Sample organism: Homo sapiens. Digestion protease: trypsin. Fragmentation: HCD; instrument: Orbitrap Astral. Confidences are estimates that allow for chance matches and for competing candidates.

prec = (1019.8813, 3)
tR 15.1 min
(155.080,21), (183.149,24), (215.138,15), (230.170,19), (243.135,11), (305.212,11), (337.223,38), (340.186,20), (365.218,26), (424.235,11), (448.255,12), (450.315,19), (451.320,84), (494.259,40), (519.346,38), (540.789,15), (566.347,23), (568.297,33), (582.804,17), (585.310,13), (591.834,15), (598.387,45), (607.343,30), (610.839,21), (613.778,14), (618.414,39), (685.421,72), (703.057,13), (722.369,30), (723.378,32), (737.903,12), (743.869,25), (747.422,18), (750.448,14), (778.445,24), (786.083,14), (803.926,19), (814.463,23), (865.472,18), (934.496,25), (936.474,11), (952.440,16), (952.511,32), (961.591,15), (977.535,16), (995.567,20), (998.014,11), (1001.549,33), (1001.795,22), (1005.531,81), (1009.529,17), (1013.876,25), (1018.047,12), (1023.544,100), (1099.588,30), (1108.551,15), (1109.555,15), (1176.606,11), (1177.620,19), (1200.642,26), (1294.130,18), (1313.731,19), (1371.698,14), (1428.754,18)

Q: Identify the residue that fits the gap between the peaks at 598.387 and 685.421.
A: A difference of 87.034 is observed; it matches serine (S), residue mass 87.032.

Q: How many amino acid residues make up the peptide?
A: Length: 23 residues.

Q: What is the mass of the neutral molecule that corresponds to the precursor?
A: 3056.622 Da. Working: subtract the proton mass 1.00728 from the m/z, then multiply by 3.

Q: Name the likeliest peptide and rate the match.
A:
1. (tmtpro)-TLVC(cam)SSAPGPLELDLTGDLESFK(tmtpro) (firm)

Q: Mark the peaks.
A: 451.320 [y1], 598.387 [y2], 685.421 [y3], 814.463 [y4], 1099.588 [y7], 1200.642 [y8], 1313.731 [y9], 1428.754 [y10], 1018.047 [y16^2+], 519.346 [b2], 618.414 [b3], 778.445 [b4], 865.472 [b5], 952.511 [b6], 1023.544 [b7], 1177.620 [b9], 1009.529 [y16-17^2+], 934.496 [b6-18], 1005.531 [b7-18], 750.448 [a4], 1013.876 [precursor-18^3+], 155.080 [int PG], 215.138 [int LT], 243.135 [int LE], 340.186 [int PLE], 365.218 [int PGPL], 494.259 [int PGPLE], 568.297 [int PLELD], 607.343 [int PGPLEL], 305.212 [tag ion]

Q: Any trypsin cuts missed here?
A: None.

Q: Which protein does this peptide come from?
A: Rho GDP-dissociation inhibitor 1 (ARHGDIA, P52565), residues 76 to 98.

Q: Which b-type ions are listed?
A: b2, b3, b4, b5, b6, b7 and b9.